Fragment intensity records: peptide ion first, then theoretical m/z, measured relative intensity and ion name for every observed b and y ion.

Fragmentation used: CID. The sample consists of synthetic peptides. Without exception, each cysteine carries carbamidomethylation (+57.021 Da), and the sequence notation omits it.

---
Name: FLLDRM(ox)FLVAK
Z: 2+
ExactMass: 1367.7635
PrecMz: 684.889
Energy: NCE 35
mz_array: [218.150,261.160,289.189,317.218,323.190,362.707,374.244,396.707,430.302,440.757,470.241,489.271,498.271,526.784,554.813,576.318,577.371,611.355,611.836,645.372,724.406,792.407,880.507,939.476,995.534,1052.560,1108.618,1151.628,1221.702,1222.665]
intensity_array: [20,12,1,18,1,1,1,1,8,19,10,17,4,11,23,7,5,13,13,10,3,6,29,19,6,46,14,100,9,61]
label: ["y2","b2","y5(2+)","y3","b5(2+)","y6(2+)","b3","b6(2+)","y4","y7(2+)","b7(2+)","b4","y8(2+)","b8(2+)","y9(2+)","b9(2+)","y5","y10(2+)","b10(2+)","b5","y6","b6","y7","b7","y8","b8","y9","b9","y10","b10"]

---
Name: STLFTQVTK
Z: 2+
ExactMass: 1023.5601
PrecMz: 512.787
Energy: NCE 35
mz_array: [147.113,189.087,248.160,302.171,347.229,362.205,418.747,449.239,469.271,475.287,550.287,576.335,678.346,723.404,777.414,836.488,878.462,937.535]
intensity_array: [1,19,11,10,5,1,46,21,4,13,4,48,3,100,11,86,12,1]
label: ["y1","b2","y2","b3","y3","y6(2+)","y7(2+)","b4","y8(2+)","y4","b5","y5","b6","y6","b7","y7","b8","y8"]

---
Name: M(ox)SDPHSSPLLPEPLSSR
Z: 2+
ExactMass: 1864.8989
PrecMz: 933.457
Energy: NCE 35
mz_array: [262.151,349.183,350.102,428.169,447.154,462.267,506.295,541.253,559.320,584.213,598.338,654.300,671.245,688.362,710.383,758.277,758.910,759.369,785.415,816.423,846.401,855.330,859.939,898.499,968.414,1011.583,1081.498,1108.636,1178.551,1195.668,1282.700,1307.594,1404.646,1419.759,1516.812,1517.730,1604.762,1631.839,1691.795,1718.871]
intensity_array: [1,1,2,1,1,1,1,2,16,28,1,2,12,3,3,10,100,100,45,2,1,1,1,10,4,1,23,31,1,13,12,6,1,1,2,3,1,1,1,1]
label: ["y2","y3","b3","b8(2+)","b4","y4","y9(2+)","b10(2+)","y5","b5","y11(2+)","b12(2+)","b6","y6","y13(2+)","b7","y14(2+)","b14(2+)","y7","y15(2+)","b16(2+)","b8","y16(2+)","y8","b9","y9","b10","y10","b11","y11","y12","b12","b13","y13","y14","b14","b15","y15","b16","y16"]